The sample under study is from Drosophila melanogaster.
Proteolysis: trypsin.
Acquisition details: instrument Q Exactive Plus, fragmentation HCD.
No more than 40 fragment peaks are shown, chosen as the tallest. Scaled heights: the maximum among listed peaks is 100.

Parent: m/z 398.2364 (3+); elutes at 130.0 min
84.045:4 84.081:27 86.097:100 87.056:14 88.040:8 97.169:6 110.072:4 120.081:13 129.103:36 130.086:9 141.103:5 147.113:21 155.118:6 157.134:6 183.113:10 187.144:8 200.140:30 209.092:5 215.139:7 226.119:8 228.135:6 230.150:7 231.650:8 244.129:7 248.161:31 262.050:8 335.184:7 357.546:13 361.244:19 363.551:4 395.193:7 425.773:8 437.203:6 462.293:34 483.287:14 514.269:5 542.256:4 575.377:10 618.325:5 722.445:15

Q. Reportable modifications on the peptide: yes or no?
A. No reportable modification.

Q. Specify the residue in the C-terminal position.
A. K (lysine).

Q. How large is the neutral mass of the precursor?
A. (m/z − 1.00728) × 3 = 1191.687 Da.

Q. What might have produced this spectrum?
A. NLDKFLTLTK
Match confidence: near certain

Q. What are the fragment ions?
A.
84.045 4 ?
84.081 27 K-NH3 immonium
86.097 100 L/I immonium
87.056 14 a1
88.040 8 D immonium
97.169 6 ?
110.072 4 ?
120.081 13 F immonium
129.103 36 y1-H2O
130.086 9 y1-NH3
141.103 5 ?
147.113 21 y1
155.118 6 ?
157.134 6 ?
183.113 10 ?
187.144 8 int LT-CO
200.140 30 a2
209.092 5 ?
215.139 7 int LT
226.119 8 ?
228.135 6 b2
230.150 7 y2-H2O
231.650 8 y4(2+)
244.129 7 int DK
248.161 31 y2
262.050 8 ?
335.184 7 ?
357.546 13 ?
361.244 19 y3
363.551 4 ?
395.193 7 ?
425.773 8 y7(2+)
437.203 6 ?
462.293 34 y4
483.287 14 y8(2+)
514.269 5 ?
542.256 4 ?
575.377 10 y5
618.325 5 b5
722.445 15 y6

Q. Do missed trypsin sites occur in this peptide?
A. n = 1; after K4.

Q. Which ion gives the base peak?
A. m/z 86.097, ion L/I immonium, the immonium ion of leucine or isoleucine.